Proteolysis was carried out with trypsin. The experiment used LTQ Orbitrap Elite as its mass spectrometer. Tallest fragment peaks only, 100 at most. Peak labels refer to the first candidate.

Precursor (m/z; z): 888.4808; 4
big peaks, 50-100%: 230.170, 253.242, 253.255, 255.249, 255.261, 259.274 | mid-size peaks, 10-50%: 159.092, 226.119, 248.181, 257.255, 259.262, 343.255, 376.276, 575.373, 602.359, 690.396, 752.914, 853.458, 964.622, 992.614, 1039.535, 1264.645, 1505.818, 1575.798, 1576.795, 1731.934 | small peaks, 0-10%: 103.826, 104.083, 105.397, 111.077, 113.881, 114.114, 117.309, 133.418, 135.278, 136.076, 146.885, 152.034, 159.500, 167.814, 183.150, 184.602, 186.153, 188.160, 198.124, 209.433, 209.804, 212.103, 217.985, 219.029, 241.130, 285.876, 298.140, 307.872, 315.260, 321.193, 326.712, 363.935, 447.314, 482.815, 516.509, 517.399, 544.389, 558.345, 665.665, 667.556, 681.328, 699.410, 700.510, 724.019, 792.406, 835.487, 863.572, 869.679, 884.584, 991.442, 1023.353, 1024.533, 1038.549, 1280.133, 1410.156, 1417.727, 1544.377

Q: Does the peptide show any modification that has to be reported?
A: Yes, a TMT 6/10/11-plex tag on the N-terminus, a TMT 6/10/11-plex tag on K2 and a TMT 6/10/11-plex tag on K23.

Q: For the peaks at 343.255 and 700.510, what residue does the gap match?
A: A difference of 357.255 is observed; it matches lysine (K) with a TMT 6/10/11-plex tag, residue mass 357.258.

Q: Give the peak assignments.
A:
ion	m/z
immonium Y	136.08
immonium W	159.09
cleaved tag	230.17
a1	315.26
b1	343.26
y1	376.28
y2	447.31
y3-NH3	558.35
y3	575.37
b6++	602.36
y4	690.40
b2	700.51
b8++	752.91
y5	853.46
b3	863.57
a4	964.62
b4	992.61
y6	1039.54
y8	1264.65
y19++	1280.13
y12	1731.93

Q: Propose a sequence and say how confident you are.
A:
1. [+229.1629]-IK[+229.1629]YEPNWDSLDTRPLPQWYDQAK[+229.1629] [99%]